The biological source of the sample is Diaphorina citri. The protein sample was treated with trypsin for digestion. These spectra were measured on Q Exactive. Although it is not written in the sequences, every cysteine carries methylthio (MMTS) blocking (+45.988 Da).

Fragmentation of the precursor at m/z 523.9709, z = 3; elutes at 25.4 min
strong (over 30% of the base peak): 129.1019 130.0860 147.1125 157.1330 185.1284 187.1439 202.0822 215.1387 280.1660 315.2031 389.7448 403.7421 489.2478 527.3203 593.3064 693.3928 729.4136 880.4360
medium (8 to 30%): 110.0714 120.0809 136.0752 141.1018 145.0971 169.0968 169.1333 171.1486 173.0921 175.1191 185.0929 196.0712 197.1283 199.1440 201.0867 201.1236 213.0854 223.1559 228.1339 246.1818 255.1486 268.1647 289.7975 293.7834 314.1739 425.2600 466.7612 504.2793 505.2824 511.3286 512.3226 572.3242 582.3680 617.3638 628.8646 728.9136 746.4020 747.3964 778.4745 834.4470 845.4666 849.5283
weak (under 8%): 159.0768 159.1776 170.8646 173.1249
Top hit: LAEIIRPSGNTATVK (90%)
Calculated mass: 1568.8886 Da
Intensity explained: 24%
Backbone bonds with an ion: 6 of 14
Taxon: Diaphorina citri
Observed mass: 1568.891 Da
Order not shown by the fragments: I5-T13
Fragment annotation: {"y1-H2O": 129.1019, "y1-NH3": 130.0860, "y1": 147.1125, "a2": 157.1330, "b2": 185.1284, "y4-NH3^2": 201.1236, "y2": 246.1818, "b3": 314.1739, "int. EIIR": 512.3226, "y11^2": 572.3242, "y12^2": 628.8646, "y13^2": 693.3928, "y14^2": 728.9136}